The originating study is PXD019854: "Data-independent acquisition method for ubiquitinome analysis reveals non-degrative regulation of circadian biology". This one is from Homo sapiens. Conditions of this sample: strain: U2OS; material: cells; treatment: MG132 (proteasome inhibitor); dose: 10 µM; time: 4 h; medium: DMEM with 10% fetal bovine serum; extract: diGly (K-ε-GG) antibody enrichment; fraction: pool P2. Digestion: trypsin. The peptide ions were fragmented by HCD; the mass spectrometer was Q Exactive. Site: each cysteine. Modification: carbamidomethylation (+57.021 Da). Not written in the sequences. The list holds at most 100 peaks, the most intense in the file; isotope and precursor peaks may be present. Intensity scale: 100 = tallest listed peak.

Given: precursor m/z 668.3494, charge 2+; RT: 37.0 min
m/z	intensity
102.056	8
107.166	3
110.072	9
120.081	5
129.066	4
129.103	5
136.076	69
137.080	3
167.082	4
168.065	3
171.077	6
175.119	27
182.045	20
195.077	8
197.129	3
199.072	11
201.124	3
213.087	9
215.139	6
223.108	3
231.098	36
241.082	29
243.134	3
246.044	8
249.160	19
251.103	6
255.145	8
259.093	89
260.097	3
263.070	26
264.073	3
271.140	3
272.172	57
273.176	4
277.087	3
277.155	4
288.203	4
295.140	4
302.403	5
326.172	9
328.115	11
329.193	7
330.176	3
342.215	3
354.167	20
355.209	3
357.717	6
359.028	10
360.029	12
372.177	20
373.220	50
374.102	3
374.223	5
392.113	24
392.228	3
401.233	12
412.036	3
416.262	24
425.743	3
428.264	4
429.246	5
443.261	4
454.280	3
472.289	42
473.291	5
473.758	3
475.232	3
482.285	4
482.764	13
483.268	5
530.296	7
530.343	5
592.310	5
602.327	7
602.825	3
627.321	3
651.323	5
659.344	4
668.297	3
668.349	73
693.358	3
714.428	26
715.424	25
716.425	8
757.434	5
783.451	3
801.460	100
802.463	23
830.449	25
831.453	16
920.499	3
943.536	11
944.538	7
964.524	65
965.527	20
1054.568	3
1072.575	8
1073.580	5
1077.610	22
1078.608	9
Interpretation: EELYSK[+114.0429]VTPR (confidence 0.99)
Theoretical neutral mass: 1334.6830 Da
Explained intensity: 70%
Cleavages seen: 8 of 9
Source protein: Ubiquitin-associated and SH3 domain-containing protein B (UBASH3B, Q8TF42)
Residues: 16-25
Observed mass: 1334.684 Da
Fragment annotation:
m/z 102.056: a1
m/z 136.076: imm(Y)
m/z 137.080: imm(Y) M+1
m/z 175.119: y1
m/z 201.124: internal-VT
m/z 215.139: internal-EL-CO
m/z 223.108: internal-YS-CO
m/z 231.098: a2
m/z 241.082: b2-H2O
m/z 243.134: internal-EL
m/z 249.160: internal-LY-CO
m/z 251.103: internal-YS
m/z 255.145: y2-NH3
m/z 259.093: b2
m/z 260.097: b2 M+1
m/z 272.172: y2
m/z 273.176: y2 M+1
m/z 277.155: internal-LY
m/z 330.176: internal-SK[+114.0429]
m/z 342.215: internal-K[+114.0429]V
m/z 354.167: b3-H2O
m/z 355.209: y3-H2O
m/z 357.717: y5++
m/z 372.177: b3
m/z 373.220: y3
m/z 374.223: y3 M+1
m/z 392.228: y6-H2O++
m/z 401.233: y6++
m/z 429.246: internal-SK[+114.0429]V
m/z 443.261: internal-K[+114.0429]VT
m/z 454.280: y4-H2O
m/z 472.289: y4
m/z 473.291: y4 M+1
m/z 473.758: y7-H2O++
m/z 482.764: y7++
m/z 483.268: y7++ M+1
m/z 530.296: y8-H2O++
m/z 592.310: internal-YSK[+114.0429]V
m/z 659.344: precursor-H2O++
m/z 668.349: precursor++
m/z 714.428: y5
m/z 783.451: y6-H2O
m/z 801.460: y6
m/z 802.463: y6 M+1
m/z 964.524: y7
m/z 965.527: y7 M+1
m/z 1077.610: y8
m/z 1078.608: y8 M+1